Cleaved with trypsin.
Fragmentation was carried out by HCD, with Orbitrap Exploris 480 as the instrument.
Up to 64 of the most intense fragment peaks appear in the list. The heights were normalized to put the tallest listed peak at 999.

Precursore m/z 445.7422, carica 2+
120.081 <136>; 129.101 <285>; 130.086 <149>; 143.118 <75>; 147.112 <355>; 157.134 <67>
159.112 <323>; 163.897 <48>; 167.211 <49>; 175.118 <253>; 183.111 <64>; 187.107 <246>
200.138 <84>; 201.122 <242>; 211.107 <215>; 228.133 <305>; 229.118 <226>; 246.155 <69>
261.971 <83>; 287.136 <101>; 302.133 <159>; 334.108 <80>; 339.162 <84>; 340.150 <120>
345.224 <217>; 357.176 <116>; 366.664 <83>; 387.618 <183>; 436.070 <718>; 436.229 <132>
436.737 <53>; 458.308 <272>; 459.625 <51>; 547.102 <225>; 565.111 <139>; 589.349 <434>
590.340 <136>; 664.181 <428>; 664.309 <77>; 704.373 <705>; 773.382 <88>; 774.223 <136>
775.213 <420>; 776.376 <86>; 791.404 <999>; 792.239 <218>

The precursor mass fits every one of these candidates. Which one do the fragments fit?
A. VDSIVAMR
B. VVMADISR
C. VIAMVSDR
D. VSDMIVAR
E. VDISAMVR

Which one? D, VSDMIVAR. The counts of b and y ions that match are 4 for A, 2 for B, 2 for C, 9 for D and 2 for E.

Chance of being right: 99%
Fragment ions: 159.112 (a2); 175.118 (y1); 187.107 (b2); 246.155 (y2); 302.133 (b3); 334.108 (internal SDM); 345.224 (y3); 436.737 (p-H2O++); 458.308 (y4); 589.349 (y5); 704.373 (y6); 791.404 (y7)